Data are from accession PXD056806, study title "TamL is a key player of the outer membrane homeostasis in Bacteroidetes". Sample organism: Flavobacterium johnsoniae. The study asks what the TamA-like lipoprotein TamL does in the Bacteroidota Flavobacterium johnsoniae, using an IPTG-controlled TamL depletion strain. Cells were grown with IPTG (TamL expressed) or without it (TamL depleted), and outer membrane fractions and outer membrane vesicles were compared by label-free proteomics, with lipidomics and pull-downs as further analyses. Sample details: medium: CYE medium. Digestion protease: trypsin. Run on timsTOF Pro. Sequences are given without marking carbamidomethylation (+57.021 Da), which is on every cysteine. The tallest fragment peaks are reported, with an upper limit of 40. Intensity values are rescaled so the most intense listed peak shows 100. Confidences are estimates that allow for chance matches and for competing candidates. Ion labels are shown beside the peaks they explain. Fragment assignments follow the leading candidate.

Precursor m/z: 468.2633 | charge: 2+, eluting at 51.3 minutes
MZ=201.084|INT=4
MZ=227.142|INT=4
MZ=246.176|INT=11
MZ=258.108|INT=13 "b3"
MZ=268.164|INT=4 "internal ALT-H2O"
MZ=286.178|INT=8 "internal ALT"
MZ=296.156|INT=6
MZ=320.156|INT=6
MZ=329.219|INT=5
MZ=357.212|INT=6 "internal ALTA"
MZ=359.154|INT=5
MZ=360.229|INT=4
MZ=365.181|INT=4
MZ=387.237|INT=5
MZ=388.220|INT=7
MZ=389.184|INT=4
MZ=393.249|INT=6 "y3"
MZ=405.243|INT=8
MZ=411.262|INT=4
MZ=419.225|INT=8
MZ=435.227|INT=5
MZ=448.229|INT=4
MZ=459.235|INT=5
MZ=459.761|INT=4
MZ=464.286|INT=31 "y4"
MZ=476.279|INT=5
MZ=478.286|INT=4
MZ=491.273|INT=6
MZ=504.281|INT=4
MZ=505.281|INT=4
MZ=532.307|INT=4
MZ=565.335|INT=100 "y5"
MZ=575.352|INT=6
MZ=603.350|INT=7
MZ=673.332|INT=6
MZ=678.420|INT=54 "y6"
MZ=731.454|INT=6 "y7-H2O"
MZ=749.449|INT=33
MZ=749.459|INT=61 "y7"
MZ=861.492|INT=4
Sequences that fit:
1) GEALTAFVK (0.99)
Modified residues: none
Formula: C43H70N10O13
Share of listed intensity explained: 61%
Bonds covered: 5 of 8